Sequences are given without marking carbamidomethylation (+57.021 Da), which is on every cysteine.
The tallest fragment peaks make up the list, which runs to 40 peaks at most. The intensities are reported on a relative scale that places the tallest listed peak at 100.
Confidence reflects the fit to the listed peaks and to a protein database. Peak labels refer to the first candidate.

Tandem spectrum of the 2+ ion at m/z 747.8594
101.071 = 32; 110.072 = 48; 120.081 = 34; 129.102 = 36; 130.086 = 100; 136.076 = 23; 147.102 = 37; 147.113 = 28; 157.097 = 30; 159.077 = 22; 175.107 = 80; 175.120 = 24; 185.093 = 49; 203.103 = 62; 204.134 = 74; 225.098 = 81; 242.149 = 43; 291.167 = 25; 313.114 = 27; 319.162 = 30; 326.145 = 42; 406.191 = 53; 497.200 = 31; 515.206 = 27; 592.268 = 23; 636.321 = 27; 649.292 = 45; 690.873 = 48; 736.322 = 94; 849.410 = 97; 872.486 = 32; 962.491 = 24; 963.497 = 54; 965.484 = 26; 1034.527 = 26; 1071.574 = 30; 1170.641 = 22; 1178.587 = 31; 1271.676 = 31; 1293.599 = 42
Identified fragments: 147.11 = y1 +K; 204.13 = y2 +G; 319.16 = y3 +D; 406.19 = y4 +S; 592.27 = y5 +W; 649.29 = y6 +G; 736.32 = y7 +S; 849.41 = y8 +L; 962.49 = y9 +I; 203.10 = b2 +TT; 129.10 = y1-18; 130.09 = y1-17; 185.09 = b2-18; 515.21 = b6-18; 175.11 = a2; 159.08 = internal SA
Possible peptides:
- TTDGSAILSGWSDGK (confident)
Theoretical neutral mass: 1493.6998 Da; Precursor error: +3.0 ppm; Bond coverage: 10 of 14; Cleavage: one end was not made by the enzyme

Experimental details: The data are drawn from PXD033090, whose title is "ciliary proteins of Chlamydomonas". Material from Chlamydomonas reinhardtii was analysed. Conditions of this sample: strain: 21gr (CC-1690, mt+); genotype: wild type; material: cilia. Digestion of the proteins employed trypsin. For these measurements the instrument was Q Exactive HF and fragmentation was done by HCD.